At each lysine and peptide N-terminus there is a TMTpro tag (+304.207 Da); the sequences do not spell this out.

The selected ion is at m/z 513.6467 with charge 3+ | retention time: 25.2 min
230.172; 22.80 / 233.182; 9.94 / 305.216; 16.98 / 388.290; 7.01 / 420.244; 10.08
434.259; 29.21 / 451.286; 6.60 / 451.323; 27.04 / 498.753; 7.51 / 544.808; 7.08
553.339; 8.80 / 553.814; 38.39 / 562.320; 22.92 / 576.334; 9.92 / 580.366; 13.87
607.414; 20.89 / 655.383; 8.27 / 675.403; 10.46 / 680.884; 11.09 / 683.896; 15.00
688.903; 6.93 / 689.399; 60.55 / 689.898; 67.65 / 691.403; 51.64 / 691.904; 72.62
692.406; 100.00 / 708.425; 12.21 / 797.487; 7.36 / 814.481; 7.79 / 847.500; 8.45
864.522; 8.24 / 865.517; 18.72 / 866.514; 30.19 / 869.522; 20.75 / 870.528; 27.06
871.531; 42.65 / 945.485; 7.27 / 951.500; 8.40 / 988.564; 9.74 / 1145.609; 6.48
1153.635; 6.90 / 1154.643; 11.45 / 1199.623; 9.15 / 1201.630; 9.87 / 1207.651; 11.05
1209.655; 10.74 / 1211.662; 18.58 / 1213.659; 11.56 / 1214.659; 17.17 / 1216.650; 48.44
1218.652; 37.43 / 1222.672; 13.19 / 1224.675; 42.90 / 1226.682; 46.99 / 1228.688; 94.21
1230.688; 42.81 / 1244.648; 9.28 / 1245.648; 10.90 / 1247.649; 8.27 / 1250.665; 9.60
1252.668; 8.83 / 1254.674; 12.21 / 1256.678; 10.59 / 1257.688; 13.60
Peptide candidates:
  EQLRQEK [fairly confident, 90%]
Mods: only the fixed ones
Chemical formula: C54[13C]14H117N15[15N]4O20
Matched intensity: 16%
Backbone bonds with an ion: 6 of 6
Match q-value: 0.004
From protein: Plectin (Plec, Q9QXS1)
Observed mass: 1537.918 Da
Residues the ladder does not order: none
Peak assignments: whole tag 305.22, b1 434.26, y1 451.32, b6^2+ 544.81, y6^2+ 553.34, b2 562.32, y2 580.37, b3 675.40, y3-NH3 691.40, y3 708.43, b4-NH3 814.48, y4-NH3 847.50, y4 864.52

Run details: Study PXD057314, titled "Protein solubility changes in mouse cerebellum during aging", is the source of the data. Sample origin: Mus musculus. Experimental condition: run type: fraction series; material: cerebellum; fraction: 64. Enzyme used for proteolysis: trypsin. Peptides were fragmented with HCD and the spectra were recorded on Orbitrap Exploris 480.